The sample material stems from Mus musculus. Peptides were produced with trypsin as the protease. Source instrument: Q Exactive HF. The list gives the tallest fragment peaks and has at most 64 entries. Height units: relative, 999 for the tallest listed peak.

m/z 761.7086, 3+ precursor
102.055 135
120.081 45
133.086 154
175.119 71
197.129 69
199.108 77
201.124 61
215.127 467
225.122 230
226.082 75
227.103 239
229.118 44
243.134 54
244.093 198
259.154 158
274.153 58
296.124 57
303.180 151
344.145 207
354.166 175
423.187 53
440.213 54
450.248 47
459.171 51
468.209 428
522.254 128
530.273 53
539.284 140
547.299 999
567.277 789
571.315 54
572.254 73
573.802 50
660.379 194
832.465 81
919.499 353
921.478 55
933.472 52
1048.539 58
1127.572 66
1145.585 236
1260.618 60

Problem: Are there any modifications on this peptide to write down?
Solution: Yes, record cyclisation to pyroglutamate on the N-terminus.

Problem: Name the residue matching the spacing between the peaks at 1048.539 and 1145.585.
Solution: Here the gap is 97.046, a match for proline (P) with its residue mass of 97.053.

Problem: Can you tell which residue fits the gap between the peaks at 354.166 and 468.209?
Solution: For a gap of 114.043, the match is asparagine (N), with residue mass 114.043.

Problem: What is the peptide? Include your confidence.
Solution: [Gln->pyro-Glu]-QLENVLDDLDPESATLPAGFR
Posterior probability: 0.99

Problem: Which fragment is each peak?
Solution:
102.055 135 imm(E)
120.081 45 imm(F)
133.086 154 n/a
175.119 71 y1
197.129 69 a2
199.108 77 internal PE-CO
201.124 61 internal LD-CO
215.127 467 n/a
225.122 230 b2
226.082 75 internal EN-H2O
227.103 239 internal PE
229.118 44 internal LD
243.134 54 internal LE
244.093 198 internal EN
259.154 158 n/a
274.153 58 y5 2+
296.124 57 n/a
303.180 151 n/a
344.145 207 internal LDD
354.166 175 b3
423.187 53 n/a
440.213 54 a4
450.248 47 y4
459.171 51 internal DDLD
468.209 428 b4
522.254 128 n/a
530.273 53 y5-NH3
539.284 140 a5
547.299 999 y5
567.277 789 b5
571.315 54 n/a
572.254 73 n/a
573.802 50 n/a
660.379 194 y6
832.465 81 y8
919.499 353 y9
921.478 55 n/a
933.472 52 n/a
1048.539 58 y10
1127.572 66 y11-H2O
1145.585 236 y11
1260.618 60 y12

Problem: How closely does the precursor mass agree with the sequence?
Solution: Calculated m/z 761.7095 implies an error of -1.2 ppm.